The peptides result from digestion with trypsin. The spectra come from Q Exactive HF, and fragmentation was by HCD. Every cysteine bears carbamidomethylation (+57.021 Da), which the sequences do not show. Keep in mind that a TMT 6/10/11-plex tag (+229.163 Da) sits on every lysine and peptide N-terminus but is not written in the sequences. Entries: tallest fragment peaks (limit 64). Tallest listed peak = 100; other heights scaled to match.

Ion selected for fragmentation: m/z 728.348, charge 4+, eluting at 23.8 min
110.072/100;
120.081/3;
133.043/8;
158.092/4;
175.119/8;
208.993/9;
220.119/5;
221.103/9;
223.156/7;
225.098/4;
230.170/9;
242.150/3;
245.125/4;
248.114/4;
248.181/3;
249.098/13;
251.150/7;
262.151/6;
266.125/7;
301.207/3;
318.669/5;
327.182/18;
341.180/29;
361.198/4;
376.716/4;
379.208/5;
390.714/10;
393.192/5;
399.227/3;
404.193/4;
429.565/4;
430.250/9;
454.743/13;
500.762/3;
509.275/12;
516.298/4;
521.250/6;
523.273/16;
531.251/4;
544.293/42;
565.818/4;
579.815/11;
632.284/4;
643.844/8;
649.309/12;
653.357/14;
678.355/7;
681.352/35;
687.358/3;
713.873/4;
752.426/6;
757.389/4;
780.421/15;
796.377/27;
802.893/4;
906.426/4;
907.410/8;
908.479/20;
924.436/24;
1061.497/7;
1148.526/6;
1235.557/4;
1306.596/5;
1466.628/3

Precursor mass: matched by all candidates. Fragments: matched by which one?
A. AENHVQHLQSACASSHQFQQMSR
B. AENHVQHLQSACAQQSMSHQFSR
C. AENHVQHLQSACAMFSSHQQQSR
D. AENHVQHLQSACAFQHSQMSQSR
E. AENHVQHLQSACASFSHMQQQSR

Answer: A

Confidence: 99%
Fragment assignments:
110.072  imm(H)
544.293  b3
681.352  b4
341.180  b4(2+)
796.377  y6
924.436  y7
908.479  b6
523.273  b7(2+)
780.421  b5
653.357  a4
454.743  b6(2+)
649.309  y5
579.815  b8(2+)
390.714  b5(2+)
430.250  b2
230.170  tag ion
175.119  y1
907.410  y7-17
643.844  b9(2+)
133.043  imm(C(cam))
266.125  internal QH
223.156  internal HL-28
1061.497  y8
251.150  internal HL
678.355  b10-18(2+)
1148.526  y9
521.250  y4
262.151  y2
752.426  a5
379.208  internal QHL
393.192  y3
1306.596  y11
1235.557  y10
713.873  b11-18(2+)
906.426  y7-18
802.893  b12(2+)
404.193  internal QFQ
516.298  a3
158.092  y1-17
225.098  internal SH
531.251  y8(2+)
429.565  b9(3+)
245.125  y2-17
632.284  y5-17
120.081  imm(F)
1466.628  y12
687.358  b10(2+)
301.207  b1
242.150  internal LQ